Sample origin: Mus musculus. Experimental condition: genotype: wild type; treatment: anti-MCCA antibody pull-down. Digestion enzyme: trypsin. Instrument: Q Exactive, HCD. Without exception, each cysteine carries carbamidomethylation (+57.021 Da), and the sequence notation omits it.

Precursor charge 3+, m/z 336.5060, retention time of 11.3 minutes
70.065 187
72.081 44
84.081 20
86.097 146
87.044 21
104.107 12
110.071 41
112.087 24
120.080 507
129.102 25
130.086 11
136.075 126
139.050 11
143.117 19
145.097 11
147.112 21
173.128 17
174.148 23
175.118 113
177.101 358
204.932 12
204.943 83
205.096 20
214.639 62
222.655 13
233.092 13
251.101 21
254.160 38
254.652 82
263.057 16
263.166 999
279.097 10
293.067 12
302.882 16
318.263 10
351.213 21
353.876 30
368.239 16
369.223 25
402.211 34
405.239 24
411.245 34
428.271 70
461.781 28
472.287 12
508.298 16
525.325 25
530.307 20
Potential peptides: {"GFYDPPRR": "probable"}
PTMs: none
Calculated mass: 1006.4985 Da
Bonds covered: 4 of 7
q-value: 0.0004
Taxon: Mus musculus
Observed mass: 1006.496 Da
Residues whose order the peaks leave open: G1-F2, Y3-D4, P6-R7
Fragment assignments: 70.065: immonium P, 112.087: immonium R-NH3, 120.080: immonium F, 136.075: immonium Y, 175.118: y1, 177.101: a2, 205.096: b2, 214.639: y3++, 251.101: internal YD-CO, 254.160: internal PR, 254.652: y4-NH3++, 263.166: y4++, 279.097: internal YD, 351.213: internal PPR, 402.211: y6++, 411.245: y3-NH3, 428.271: y3, 508.298: y4-NH3, 525.325: y4